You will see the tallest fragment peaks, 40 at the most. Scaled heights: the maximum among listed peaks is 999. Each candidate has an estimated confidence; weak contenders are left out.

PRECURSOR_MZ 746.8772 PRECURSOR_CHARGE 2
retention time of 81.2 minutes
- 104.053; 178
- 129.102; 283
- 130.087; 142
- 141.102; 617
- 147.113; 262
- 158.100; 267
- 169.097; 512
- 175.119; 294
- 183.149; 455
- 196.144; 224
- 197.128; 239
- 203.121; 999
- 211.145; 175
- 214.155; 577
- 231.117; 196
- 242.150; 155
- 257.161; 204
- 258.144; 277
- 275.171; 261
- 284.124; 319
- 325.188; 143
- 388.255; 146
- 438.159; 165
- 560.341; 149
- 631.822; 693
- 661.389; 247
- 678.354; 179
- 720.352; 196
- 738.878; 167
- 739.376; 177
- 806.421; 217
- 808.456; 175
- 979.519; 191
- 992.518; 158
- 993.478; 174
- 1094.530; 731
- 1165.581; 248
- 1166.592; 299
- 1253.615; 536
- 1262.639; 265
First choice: MVPADGNFTTAIQK
Confidence: confident, 99%
Alternative assignments: none
Modified residues: none; Elemental formula: C65H105N17O21S; Intensity explained: 64%; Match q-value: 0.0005
Explained peaks:
- 104.053; 178 <imm M>
- 129.102; 283 <y1-18>
- 130.087; 142 <y1-17>
- 141.102; 617 <PA-28 internal>
- 147.113; 262 <y1>
- 158.100; 267 <?>
- 169.097; 512 <PA internal>
- 175.119; 294 <?>
- 183.149; 455 <?>
- 196.144; 224 <?>
- 197.128; 239 <VP internal>
- 203.121; 999 <a2>
- 211.145; 175 <?>
- 214.155; 577 <IQ-28 internal>
- 231.117; 196 <b2>
- 242.150; 155 <IQ internal>
- 257.161; 204 <y2-18>
- 258.144; 277 <y2-17>
- 275.171; 261 <y2>
- 284.124; 319 <PAD internal>
- 325.188; 143 <?>
- 388.255; 146 <y3>
- 438.159; 165 <?>
- 560.341; 149 <y5>
- 631.822; 693 <y12(2+)>
- 661.389; 247 <y6>
- 678.354; 179 <?>
- 720.352; 196 <?>
- 738.878; 167 <?>
- 739.376; 177 <?>
- 806.421; 217 <?>
- 808.456; 175 <y7>
- 979.519; 191 <y9>
- 992.518; 158 <?>
- 993.478; 174 <?>
- 1094.530; 731 <?>
- 1165.581; 248 <y11>
- 1166.592; 299 <y11 isotope>
- 1253.615; 536 <?>
- 1262.639; 265 <y12>

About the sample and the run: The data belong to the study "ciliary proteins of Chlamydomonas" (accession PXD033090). This one is from Chlamydomonas reinhardtii. The sample: strain: 21gr (CC-1690, mt+); genotype: wild type; material: cilia. Proteins were cut into peptides with trypsin. Setup: Q Exactive HF, HCD.